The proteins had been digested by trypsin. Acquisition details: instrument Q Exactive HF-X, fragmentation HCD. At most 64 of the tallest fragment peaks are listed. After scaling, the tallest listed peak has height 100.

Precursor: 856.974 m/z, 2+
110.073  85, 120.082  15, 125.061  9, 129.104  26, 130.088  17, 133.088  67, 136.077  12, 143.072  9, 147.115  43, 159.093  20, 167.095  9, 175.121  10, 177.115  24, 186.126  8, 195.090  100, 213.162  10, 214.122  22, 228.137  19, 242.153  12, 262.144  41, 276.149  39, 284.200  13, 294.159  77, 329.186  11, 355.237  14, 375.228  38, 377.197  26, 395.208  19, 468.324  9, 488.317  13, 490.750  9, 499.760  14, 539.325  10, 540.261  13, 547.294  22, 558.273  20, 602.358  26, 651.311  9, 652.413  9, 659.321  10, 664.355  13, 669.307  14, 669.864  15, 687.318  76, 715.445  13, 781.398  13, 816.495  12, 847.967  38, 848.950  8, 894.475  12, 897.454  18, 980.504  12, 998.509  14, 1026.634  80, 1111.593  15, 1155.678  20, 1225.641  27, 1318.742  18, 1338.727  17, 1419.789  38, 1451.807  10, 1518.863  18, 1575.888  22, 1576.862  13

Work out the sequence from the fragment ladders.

Precursor: m/z 856.974; charge: 2+; neutral mass: 1711.933 Da.

For the y series, read from the C-terminus and start from water plus a proton (19.018):
y1 147.115: +128.097 = K
y2 262.144: +115.029 = D
y3 375.228: +113.084 = L/I
y4 488.317: +113.089 = L/I
y5 602.358: +114.041 = N
y6 715.445: +113.087 = L/I
y7 816.495: +101.050 = T
y9 1026.634: +210.139 = tentatively L/I + P, order unknown
y10 1155.678: +129.044 = E
y11 1318.742: +163.064 = Y
y12 1419.789: +101.047 = T
y13 1518.863: +99.074 = V
y14 1575.888: +57.025 = G
Whole peptide (MH+) minus the last y ion: 137.05 = H

b series, N-terminal residue first, counted from a proton (1.007):
b2 195.090: +194.083 = tentatively G + H, order unknown
b3 294.159: +99.069 = V
b4 395.208: +101.049 = T
b5 558.273: +163.065 = Y
b6 687.318: +129.045 = E
b8 897.454: +210.136 = tentatively L/I + P, order unknown
b9 998.509: +101.055 = T
b10 1111.593: +113.084 = L/I
b11 1225.641: +114.048 = N
b12 1338.727: +113.086 = L/I
b13 1451.807: +113.080 = L/I
The last b ion falls 243.12 short of MH+ minus water, which corresponds to tentatively D + K, or R + S, order unknown

Result: HGVTYE{210.136}TLNLLDK, incomplete where a mass is shown. I and L are not distinguished.

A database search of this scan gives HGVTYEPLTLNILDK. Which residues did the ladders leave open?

210.136 = PL (calculated 210.137)
Peptide mass: 1711.914 Da (calculated).

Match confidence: confident, 99%
Assignments:
ion	m/z
b2+	195.090
immonium H	110.073
y9+	1026.634
b3+	294.159
b6+	687.318
y1+	147.115
y2+	262.144
b3-H2O+	276.149
precursor-H2O++	847.967
y3+	375.228
y12+	1419.789
b11+	1225.641
y5+	602.358
y1-H2O+	129.104
b4-H2O+	377.197
b10-H2O++	547.294
y14+	1575.888
y10+	1155.678
b5+	558.273
b4+	395.208
internal LN	228.137
b8+	897.454
y11+	1318.742
y13+	1518.863
y1-NH3+	130.088
b12+	1338.727
b12++	669.864
b10+	1111.593
b9++	499.760
b6-H2O+	669.307
b9+	998.509
b5-H2O+	540.261
y6+	715.445
y4+	488.317
b9-H2O+	980.504
y7+	816.495
immonium Y	136.077
internal TLN	329.186
internal PLTLN	539.325
b13+	1451.807
a6+	659.321
b9-H2O++	490.750
a2+	167.095
internal PLTLNI	652.413